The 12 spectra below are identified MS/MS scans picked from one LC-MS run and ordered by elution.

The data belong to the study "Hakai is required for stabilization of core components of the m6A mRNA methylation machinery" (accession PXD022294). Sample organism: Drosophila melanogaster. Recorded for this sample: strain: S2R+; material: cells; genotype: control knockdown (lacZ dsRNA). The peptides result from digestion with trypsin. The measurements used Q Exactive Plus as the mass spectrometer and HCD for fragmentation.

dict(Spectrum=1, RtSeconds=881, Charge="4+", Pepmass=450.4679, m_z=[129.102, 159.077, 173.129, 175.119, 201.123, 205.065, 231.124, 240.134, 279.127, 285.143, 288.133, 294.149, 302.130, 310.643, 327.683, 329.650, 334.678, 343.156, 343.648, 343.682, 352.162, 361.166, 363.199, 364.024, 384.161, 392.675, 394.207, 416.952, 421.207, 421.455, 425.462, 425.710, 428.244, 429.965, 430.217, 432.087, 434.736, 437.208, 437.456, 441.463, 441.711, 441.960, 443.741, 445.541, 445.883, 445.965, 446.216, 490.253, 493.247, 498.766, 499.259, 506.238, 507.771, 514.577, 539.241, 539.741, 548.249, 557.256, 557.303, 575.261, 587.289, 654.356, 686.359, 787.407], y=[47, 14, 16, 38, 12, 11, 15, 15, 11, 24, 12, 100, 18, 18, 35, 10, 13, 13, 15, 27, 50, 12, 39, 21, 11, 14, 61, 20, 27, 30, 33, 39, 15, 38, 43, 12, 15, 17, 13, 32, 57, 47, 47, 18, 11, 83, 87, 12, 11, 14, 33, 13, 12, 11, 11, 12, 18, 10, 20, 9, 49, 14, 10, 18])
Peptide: EKHENM[Oxidation]QVTVHSSTR
Confidence: very high
Other possibilities: -
Calculated monoisotopic mass: 1797.8428 Da
Cleavages seen: 8 of 14
Taxon: Drosophila melanogaster
Identified fragments: internal VT-CO at 173.129 | y1 at 175.119 | internal VT at 201.123 | b2-H2O at 240.134 | y5-H2O++ at 285.143 | y5++ at 294.149 | b5-H2O++ at 310.643 | y6-H2O++ at 334.678 | y6++ at 343.682 | y3 at 363.199 | b6-H2O++ at 384.161 | y7++ at 394.207 | y8-H2O++ at 434.736 | y8++ at 443.741 | precursor-H2O++++ at 445.965 | precursor-NH3++++ at 446.216 | y9-H2O++ at 498.766 | y9-NH3++ at 499.259 | b4-H2O at 506.238 | y9++ at 507.771 | y13+++ at 514.577 | b9-H2O++ at 548.249 | b9++ at 557.256 | y5 at 587.289 | y6 at 686.359 | y7 at 787.407

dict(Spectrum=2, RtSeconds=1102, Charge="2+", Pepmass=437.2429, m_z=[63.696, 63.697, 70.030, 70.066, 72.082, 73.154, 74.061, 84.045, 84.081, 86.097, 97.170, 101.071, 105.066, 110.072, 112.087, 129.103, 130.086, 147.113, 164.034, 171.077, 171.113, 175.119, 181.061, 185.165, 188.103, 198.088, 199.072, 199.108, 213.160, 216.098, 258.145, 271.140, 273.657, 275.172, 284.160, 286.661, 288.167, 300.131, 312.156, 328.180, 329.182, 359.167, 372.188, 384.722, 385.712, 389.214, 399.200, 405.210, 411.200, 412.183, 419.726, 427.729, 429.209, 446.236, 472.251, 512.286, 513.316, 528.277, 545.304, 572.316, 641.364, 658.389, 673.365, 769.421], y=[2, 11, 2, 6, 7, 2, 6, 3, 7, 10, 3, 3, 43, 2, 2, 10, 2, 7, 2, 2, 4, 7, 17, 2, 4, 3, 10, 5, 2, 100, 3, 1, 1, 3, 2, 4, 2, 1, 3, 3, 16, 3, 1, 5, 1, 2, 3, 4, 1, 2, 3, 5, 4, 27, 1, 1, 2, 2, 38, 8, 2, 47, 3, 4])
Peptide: SQIVGNQK
Confidence: very high
Other possibilities: -
Calculated monoisotopic mass: 872.4716 Da
Cleavages seen: 6 of 7
Identified fragments: imm(V) at 72.082 | imm(Q-NH3) at 84.045 | imm(K-NH3) at 84.081 | imm(L/I) at 86.097 | imm(Q) at 101.071 | y1-H2O at 129.103 | y1-NH3 at 130.086 | y1 at 147.113 | internal IV-CO at 185.165 | a2 at 188.103 | b2-H2O at 198.088 | b2-NH3 at 199.072 | internal IV at 213.160 | b2 at 216.098 | y2-NH3 at 258.145 | internal VGN at 271.140 | y2 at 275.172 | internal GNQ at 300.131 | b3-NH3 at 312.156 | b3 at 329.182 | y3-NH3 at 372.188 | y3 at 389.214 | internal VGNQ at 399.200 | y4-NH3 at 429.209 | y4 at 446.236 | y5-NH3 at 528.277 | y5 at 545.304 | y6-NH3 at 641.364 | y6 at 658.389 | y7-NH3 at 769.421

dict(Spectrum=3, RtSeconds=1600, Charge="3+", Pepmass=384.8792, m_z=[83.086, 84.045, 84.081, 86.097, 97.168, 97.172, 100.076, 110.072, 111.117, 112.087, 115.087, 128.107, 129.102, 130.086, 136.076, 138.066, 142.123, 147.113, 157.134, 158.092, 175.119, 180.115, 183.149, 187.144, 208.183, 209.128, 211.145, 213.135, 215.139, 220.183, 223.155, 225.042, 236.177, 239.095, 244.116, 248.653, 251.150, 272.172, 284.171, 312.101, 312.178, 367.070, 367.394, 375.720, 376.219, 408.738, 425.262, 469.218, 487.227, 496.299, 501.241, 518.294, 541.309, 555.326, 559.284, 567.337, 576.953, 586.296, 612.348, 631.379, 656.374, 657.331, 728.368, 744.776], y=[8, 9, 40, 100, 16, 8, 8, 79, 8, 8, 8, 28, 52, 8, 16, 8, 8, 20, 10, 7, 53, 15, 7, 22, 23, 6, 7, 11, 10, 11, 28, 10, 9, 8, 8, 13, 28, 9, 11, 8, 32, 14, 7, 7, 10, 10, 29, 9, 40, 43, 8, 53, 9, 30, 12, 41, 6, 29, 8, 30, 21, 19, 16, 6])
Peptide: NRESVAAIHR
Confidence: very high
Other possibilities: -
Calculated monoisotopic mass: 1151.6160 Da
Cleavages seen: 6 of 9
Taxon: Drosophila melanogaster
Identified fragments: imm(E-H2O) at 84.045 | imm(L/I) at 86.097 | imm(H) at 110.072 | imm(R-NH3) at 112.087 | y1-NH3 at 158.092 | y1 at 175.119 | y3++ at 213.135 | internal IH-CO at 223.155 | b4++ at 244.116 | y4++ at 248.653 | internal IH at 251.150 | y5++ at 284.171 | y2 at 312.178 | y3 at 425.262 | b4-H2O at 469.218 | b4 at 487.227 | y4 at 496.299 | y5 at 567.337 | b5 at 586.296 | b6 at 657.331 | b7 at 728.368

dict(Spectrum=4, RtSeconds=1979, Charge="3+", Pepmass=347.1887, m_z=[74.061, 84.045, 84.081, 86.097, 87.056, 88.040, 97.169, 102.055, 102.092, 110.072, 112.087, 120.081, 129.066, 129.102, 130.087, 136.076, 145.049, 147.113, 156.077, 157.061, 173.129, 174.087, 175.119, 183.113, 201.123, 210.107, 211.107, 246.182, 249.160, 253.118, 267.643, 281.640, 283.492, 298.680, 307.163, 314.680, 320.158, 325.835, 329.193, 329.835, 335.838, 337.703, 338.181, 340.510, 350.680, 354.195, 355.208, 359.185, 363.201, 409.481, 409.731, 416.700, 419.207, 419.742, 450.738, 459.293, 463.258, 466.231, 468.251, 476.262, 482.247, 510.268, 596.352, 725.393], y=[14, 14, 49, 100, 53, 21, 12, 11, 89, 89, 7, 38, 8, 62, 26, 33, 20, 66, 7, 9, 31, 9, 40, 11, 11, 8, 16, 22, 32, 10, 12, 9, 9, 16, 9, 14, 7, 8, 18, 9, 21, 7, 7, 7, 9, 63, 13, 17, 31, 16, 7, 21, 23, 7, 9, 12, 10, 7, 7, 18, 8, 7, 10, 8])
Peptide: NSLEHNVVK
Confidence: very high
Other possibilities: -
Calculated monoisotopic mass: 1038.5458 Da
Cleavages seen: 8 of 8
Identified fragments: y1++ at 74.061 | imm(E-H2O) at 84.045 | imm(K-NH3) at 84.081 | imm(L/I) at 86.097 | a1 at 87.056 | imm(E) at 102.055 | imm(H) at 110.072 | y1-H2O at 129.102 | y1-NH3 at 130.087 | y1 at 147.113 | y3++ at 173.129 | a2 at 174.087 | internal SL-H2O at 183.113 | internal SL at 201.123 | y2 at 246.182 | y5++ at 298.680 | y6-H2O++ at 354.195 | y6++ at 363.201 | y7++ at 419.742 | y4 at 459.293 | y8++ at 463.258 | y5 at 596.352 | y6 at 725.393

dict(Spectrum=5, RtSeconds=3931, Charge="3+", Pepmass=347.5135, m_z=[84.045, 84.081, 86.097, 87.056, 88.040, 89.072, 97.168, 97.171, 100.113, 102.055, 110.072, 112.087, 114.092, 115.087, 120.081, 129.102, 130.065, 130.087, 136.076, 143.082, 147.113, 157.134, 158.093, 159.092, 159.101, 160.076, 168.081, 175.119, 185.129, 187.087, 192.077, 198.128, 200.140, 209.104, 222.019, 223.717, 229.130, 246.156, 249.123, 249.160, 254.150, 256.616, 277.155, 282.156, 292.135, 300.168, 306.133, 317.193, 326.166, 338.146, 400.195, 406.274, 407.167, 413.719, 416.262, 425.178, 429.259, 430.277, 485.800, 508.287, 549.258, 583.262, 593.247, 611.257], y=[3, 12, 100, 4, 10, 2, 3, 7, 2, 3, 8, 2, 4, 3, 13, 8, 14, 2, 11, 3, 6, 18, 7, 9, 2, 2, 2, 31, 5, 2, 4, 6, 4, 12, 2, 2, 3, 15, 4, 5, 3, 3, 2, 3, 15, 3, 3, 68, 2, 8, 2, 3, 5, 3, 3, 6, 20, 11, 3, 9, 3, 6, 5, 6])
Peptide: AHESWLAAR
Confidence: very high
Other possibilities: -
Calculated monoisotopic mass: 1039.5199 Da
Cleavages seen: 7 of 8
Taxon: Drosophila melanogaster
Identified fragments: imm(E-H2O) at 84.045 | imm(L/I) at 86.097 | imm(E) at 102.055 | imm(H) at 110.072 | imm(R-NH3) at 112.087 | internal AA-CO at 115.087 | internal AA at 143.082 | internal LA-CO at 157.134 | y1-NH3 at 158.093 | imm(W) at 159.092 | y3++ at 159.101 | y1 at 175.119 | internal LA at 185.129 | b2 at 209.104 | y2-NH3 at 229.130 | y2 at 246.156 | y3-NH3 at 300.168 | b5++ at 306.133 | y3 at 317.193 | b3 at 338.146 | b4-H2O at 407.167 | b4 at 425.178 | y4 at 430.277 | a5 at 583.262 | b5-H2O at 593.247 | b5 at 611.257

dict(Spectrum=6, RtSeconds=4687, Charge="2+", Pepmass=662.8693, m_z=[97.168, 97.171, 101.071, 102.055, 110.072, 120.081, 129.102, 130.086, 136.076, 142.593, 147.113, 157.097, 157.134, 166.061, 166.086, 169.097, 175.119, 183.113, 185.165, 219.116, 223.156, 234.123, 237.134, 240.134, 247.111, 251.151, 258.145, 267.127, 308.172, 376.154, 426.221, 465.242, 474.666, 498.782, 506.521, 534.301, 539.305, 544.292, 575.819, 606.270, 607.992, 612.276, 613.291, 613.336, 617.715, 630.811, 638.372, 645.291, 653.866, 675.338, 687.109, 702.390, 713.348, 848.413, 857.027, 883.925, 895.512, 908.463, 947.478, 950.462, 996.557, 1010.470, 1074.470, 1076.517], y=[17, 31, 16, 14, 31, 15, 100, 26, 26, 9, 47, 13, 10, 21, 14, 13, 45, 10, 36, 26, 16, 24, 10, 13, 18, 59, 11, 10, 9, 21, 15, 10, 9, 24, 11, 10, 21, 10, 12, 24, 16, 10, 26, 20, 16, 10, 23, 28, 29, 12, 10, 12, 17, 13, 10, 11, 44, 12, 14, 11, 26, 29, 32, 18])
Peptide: VGTATGSIVLGGHR
Confidence: very high
Other possibilities: -
Calculated monoisotopic mass: 1323.7259 Da
Cleavages seen: 9 of 13
Taxon: Drosophila melanogaster
Identified fragments: imm(H) at 110.072 | a2 at 129.102 | b2 at 157.097 | y1 at 175.119 | b3-H2O at 240.134 | b3 at 258.145 | y4 at 426.221 | y10++ at 498.782 | y11++ at 534.301 | y5 at 539.305 | b13++ at 575.819 | y13++ at 613.336 | y6 at 638.372 | precursor-H2O++ at 653.866 | y9 at 895.512 | y10 at 996.557

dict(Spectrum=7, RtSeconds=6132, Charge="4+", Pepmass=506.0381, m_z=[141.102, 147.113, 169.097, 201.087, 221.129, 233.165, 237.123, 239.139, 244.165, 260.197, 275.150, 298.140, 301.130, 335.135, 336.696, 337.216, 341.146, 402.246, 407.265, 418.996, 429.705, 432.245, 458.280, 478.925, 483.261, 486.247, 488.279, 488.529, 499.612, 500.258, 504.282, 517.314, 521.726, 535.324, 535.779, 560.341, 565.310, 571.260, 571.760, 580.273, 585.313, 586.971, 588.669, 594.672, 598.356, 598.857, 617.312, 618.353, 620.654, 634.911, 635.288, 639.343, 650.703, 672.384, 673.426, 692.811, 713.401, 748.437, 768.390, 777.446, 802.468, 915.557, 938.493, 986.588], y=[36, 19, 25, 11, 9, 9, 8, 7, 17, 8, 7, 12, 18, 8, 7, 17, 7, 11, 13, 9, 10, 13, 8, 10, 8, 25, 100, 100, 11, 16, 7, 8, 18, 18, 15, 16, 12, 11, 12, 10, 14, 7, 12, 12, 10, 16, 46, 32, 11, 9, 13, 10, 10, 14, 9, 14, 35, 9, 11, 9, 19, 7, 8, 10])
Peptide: APAEVKPGADVALEIKTSPK
Confidence: very high
Other possibilities: -
Calculated monoisotopic mass: 2020.1205 Da
Cleavages seen: 13 of 19
Identified fragments: a2 at 141.102 | y1 at 147.113 | b2 at 169.097 | y2 at 244.165 | internal PAE at 298.140 | y6++ at 337.216 | internal PGAD at 341.146 | y4 at 432.245 | y8++ at 458.280 | y19++++ at 488.279 | y19++++ isotope at 488.529 | y5 at 560.341 | y17+++ at 594.672 | y18+++ at 618.353 | y19+++ at 650.703 | y6 at 673.426 | y14++ at 713.401 | y15++ at 777.446 | y7 at 802.468 | y8 at 915.557 | y9 at 986.588

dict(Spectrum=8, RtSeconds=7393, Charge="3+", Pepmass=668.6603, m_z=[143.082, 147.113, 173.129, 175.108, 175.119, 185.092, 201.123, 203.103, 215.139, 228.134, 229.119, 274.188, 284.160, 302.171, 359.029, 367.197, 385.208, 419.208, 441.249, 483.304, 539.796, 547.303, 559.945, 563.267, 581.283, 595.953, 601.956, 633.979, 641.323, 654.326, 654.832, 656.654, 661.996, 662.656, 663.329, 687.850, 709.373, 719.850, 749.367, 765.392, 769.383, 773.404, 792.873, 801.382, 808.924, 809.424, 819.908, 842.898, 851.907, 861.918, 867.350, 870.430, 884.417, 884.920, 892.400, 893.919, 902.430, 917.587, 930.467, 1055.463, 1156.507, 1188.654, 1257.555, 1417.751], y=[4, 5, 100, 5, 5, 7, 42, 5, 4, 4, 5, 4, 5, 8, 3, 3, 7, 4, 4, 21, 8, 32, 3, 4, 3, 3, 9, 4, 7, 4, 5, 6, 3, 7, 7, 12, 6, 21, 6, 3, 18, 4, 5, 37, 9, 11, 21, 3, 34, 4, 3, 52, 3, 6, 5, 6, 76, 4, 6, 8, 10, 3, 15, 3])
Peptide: SLTTYMNDRIFDKPM[Oxidation]R
Confidence: very high
Other possibilities: -
Calculated monoisotopic mass: 2002.9605 Da
Cleavages seen: 9 of 15
Identified fragments: a2 at 173.129 | internal TT-CO at 175.108 | y1 at 175.119 | internal TT-H2O at 185.092 | b2 at 201.123 | internal TT at 203.103 | internal LT at 215.139 | b3-H2O at 284.160 | b3 at 302.171 | b4-H2O at 385.208 | y3 at 419.208 | y4-CH4SO at 483.304 | y8++ at 539.796 | y4 at 547.303 | y14+++ at 601.956 | y10++ at 654.326 | y10++ isotope at 654.832 | precursor-H2O+++ at 662.656 | y11-CH4SO++ at 687.850 | y11++ at 719.850 | y12-CH4SO++ at 769.383 | y12-NH3++ at 792.873 | y12++ at 801.382 | y13-CH4SO++ at 819.908 | y13-H2O++ at 842.898 | y13++ at 851.907 | y14-CH4SO++ at 870.430 | y14-NH3++ at 893.919 | y14++ at 902.430

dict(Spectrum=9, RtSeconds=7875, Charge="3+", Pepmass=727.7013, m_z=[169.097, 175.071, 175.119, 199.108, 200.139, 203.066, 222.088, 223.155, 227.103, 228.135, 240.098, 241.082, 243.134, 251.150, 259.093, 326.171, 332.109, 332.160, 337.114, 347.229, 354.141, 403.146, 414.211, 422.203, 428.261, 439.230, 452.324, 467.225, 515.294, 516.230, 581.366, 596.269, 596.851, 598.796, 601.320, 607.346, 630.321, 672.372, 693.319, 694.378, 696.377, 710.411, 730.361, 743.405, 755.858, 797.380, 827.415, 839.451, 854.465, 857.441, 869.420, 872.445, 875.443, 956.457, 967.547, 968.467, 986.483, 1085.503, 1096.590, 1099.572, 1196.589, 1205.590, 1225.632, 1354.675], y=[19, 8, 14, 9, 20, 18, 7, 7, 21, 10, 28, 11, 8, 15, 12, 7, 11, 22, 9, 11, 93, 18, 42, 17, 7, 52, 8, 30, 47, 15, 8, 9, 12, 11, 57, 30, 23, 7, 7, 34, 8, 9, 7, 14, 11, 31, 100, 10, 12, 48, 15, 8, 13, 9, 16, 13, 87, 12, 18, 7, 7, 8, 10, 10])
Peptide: SDEALKPILEEEPEPEVEK
Confidence: very high
Other possibilities: -
Calculated monoisotopic mass: 2180.0736 Da
Cleavages seen: 11 of 18
Identified fragments: a2 at 175.071 | b2 at 203.066 | internal PEV at 326.171 | b3 at 332.109 | b4 at 403.146 | y7++ at 414.211 | internal LKPI at 452.324 | b5 at 516.230 | y5 at 601.320 | y6 at 730.361 | y7 at 827.415 | b8 at 854.465 | y8 at 956.457 | b9 at 967.547 | y9 at 1085.503 | b10 at 1096.590 | b11 at 1225.632 | b12 at 1354.675
Probably co-isolated: GRPEEIDPSTC[Nethylmaleimide]EIDPVSGR (3+, m/z 728.00): y1 at 175.119 | y5 at 515.294 | y6 at 630.321 | y7 at 743.405 | b7 at 797.380 | y8 at 872.445

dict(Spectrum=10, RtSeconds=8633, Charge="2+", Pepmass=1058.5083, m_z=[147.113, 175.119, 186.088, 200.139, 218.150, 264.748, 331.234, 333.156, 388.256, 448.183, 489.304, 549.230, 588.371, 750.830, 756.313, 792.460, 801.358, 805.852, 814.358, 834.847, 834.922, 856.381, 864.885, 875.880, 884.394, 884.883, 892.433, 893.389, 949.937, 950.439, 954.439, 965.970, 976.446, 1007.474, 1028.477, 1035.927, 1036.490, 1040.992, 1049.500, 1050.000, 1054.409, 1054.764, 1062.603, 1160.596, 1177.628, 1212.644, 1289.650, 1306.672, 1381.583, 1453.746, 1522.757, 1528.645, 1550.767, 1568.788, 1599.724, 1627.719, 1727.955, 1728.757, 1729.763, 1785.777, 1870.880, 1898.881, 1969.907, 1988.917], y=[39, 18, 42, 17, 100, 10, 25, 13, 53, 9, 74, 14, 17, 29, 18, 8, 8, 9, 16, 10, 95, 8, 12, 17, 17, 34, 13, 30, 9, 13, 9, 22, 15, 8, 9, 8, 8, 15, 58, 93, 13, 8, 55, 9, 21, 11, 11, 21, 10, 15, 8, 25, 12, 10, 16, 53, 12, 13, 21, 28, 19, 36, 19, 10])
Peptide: ANFDTNFEDRNGFVTGIAK
Confidence: very high
Other possibilities: -
Calculated monoisotopic mass: 2115.0021 Da
Cleavages seen: 16 of 18
Identified fragments: y1 at 147.113 | b2 at 186.088 | y2-H2O at 200.139 | y2 at 218.150 | y3 at 331.234 | b3 at 333.156 | y4 at 388.256 | b4 at 448.183 | y5 at 489.304 | b5 at 549.230 | y6 at 588.371 | b13-NH3++ at 756.313 | y8 at 792.460 | b14-NH3++ at 805.852 | b14++ at 814.358 | y15++ at 834.922 | b15-NH3++ at 856.381 | b15++ at 864.885 | b16-H2O++ at 884.394 | b16-NH3++ at 884.883 | y16++ at 892.433 | b16++ at 893.389 | b17++ at 949.937 | b17++ isotope at 950.439 | y17++ at 965.970 | b18-H2O++ at 976.446 | precursor-H2O++ at 1049.500 | precursor-NH3++ at 1050.000 | b9 at 1054.409 | y10 at 1062.603 | y11-NH3 at 1160.596 | y11 at 1177.628 | y12-NH3 at 1289.650 | y12 at 1306.672 | b12 at 1381.583 | y13 at 1453.746 | b13 at 1528.645 | y14-NH3 at 1550.767 | a14 at 1599.724 | b14 at 1627.719 | b15 at 1728.757 | b15 isotope at 1729.763 | b16 at 1785.777 | a17 at 1870.880 | b17 at 1898.881 | b18 at 1969.907

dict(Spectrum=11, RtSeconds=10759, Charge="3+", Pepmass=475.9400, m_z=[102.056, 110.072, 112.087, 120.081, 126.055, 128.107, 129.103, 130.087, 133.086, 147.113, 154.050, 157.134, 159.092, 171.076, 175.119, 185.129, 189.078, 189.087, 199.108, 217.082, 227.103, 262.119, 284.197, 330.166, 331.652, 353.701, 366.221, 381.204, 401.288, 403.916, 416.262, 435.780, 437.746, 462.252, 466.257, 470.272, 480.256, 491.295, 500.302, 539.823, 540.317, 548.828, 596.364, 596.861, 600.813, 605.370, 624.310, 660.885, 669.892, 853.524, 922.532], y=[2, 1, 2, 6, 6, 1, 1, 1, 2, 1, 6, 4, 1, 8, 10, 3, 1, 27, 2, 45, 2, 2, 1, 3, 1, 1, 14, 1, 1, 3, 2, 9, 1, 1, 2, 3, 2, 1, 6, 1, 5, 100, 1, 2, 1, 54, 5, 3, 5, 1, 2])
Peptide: SELPEALREILR
Confidence: very high
Other possibilities: -
Calculated monoisotopic mass: 1424.7987 Da
Cleavages seen: 7 of 11
Taxon: Drosophila melanogaster
Identified fragments: imm(E) at 102.056 | imm(R-NH3) at 112.087 | internal AL-CO at 157.134 | y1 at 175.119 | internal AL at 185.129 | a2 at 189.087 | internal PE-CO at 199.108 | b2 at 217.082 | internal PE at 227.103 | b3 at 330.166 | y9+++ at 366.221 | y3 at 401.288 | y10+++ at 403.916 | y7++ at 435.780 | internal EALR at 470.272 | y8-H2O++ at 491.295 | y8++ at 500.302 | y9-H2O++ at 539.823 | y9-NH3++ at 540.317 | y9++ at 548.828 | y10-H2O++ at 596.364 | y10-NH3++ at 596.861 | y10++ at 605.370 | y11-H2O++ at 660.885 | y11++ at 669.892 | y7-NH3 at 853.524

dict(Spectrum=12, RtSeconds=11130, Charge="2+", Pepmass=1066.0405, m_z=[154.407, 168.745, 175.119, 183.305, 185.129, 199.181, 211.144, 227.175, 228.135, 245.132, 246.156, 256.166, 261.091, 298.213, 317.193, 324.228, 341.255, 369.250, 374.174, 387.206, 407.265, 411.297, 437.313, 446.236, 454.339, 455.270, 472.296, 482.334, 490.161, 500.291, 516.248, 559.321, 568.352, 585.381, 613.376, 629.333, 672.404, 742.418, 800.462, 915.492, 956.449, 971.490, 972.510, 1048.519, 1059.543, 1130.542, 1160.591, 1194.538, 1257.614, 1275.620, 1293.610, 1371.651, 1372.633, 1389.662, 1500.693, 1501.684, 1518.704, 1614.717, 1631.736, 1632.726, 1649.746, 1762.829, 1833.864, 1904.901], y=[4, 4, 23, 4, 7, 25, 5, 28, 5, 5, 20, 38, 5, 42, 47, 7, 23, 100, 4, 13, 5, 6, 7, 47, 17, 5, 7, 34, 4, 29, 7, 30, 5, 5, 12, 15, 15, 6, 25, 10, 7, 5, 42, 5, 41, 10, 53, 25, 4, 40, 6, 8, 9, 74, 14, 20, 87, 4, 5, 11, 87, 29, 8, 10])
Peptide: LIAALMENDTSGDQLLEAAR
Confidence: very high
Other possibilities: -
Calculated monoisotopic mass: 2130.0627 Da
Cleavages seen: 18 of 19
Taxon: Drosophila melanogaster
Identified fragments: y1 at 175.119 | internal IA at 185.129 | a2 at 199.181 | b2 at 227.175 | internal LM at 245.132 | y2 at 246.156 | internal IAA at 256.166 | internal ME at 261.091 | b3 at 298.213 | y3 at 317.193 | a4 at 341.255 | b4 at 369.250 | internal LME at 374.174 | internal AALM at 387.206 | y4 at 446.236 | a5 at 454.339 | b5 at 482.334 | internal MEND at 490.161 | y5 at 559.321 | a6 at 585.381 | b6 at 613.376 | y6 at 672.404 | b7 at 742.418 | y7 at 800.462 | y8 at 915.492 | b9 at 971.490 | y9 at 972.510 | y10 at 1059.543 | y11 at 1160.591 | y12-H2O at 1257.614 | y12 at 1275.620 | y13-H2O at 1371.651 | y13-NH3 at 1372.633 | y13 at 1389.662 | y14-H2O at 1500.693 | y14-NH3 at 1501.684 | y14 at 1518.704 | y15-H2O at 1631.736 | y15-NH3 at 1632.726 | y15 at 1649.746 | y16 at 1762.829 | y17 at 1833.864 | y18 at 1904.901